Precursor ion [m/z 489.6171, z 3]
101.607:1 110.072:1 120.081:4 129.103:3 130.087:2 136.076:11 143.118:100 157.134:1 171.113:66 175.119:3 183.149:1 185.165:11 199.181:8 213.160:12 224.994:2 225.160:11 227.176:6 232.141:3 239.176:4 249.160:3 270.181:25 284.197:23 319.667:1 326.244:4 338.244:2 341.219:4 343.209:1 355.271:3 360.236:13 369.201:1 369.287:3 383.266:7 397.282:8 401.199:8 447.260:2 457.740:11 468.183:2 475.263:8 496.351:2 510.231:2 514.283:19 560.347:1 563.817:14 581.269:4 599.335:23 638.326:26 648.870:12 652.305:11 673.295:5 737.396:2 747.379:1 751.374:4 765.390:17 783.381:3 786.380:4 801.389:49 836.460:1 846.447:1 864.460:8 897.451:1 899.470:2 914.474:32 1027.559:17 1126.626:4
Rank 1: GLVAVLLYYDGRK - confident
PTMs: none; Elemental formula: C69H111N17O18; Intensity explained: 83%; Protein: Nuclear pore complex protein Nup205 (Nup205, Q8IQV9); Location: 145-157; Organism: Drosophila melanogaster; Neutral mass: 1465.829 Da; Stretches of unproven order: G1-L2, G11-K13
Peaks accounted for:
360.236,y3
475.263,y4
638.326,y5
319.667,y5 2+
801.389,y6
401.199,y6 2+
914.474,y7
457.740,y7 2+
1027.559,y8
514.283,y8 2+
1126.626,y9
563.817,y9 2+
599.335,y10 2+
648.870,y11 2+
171.113,b2
270.181,b3
341.219,b4
129.103,y1-H2O
130.087,y1-NH3
343.209,y3-NH3
783.381,y6-H2O
897.451,y7-NH3
143.118,a2
185.165,internal-LV-CO
199.181,internal-LL-CO
213.160,internal-LV
227.176,internal-LL
284.197,internal-LVA
326.244,internal-VLL
383.266,internal-LVAV
397.282,internal-AVLL
136.076,imm. Y

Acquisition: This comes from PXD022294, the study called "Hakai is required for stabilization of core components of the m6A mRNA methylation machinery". Source species: Drosophila melanogaster. The peptides come from proteins digested with trypsin. Instrument = Q Exactive Plus; fragmentation = HCD.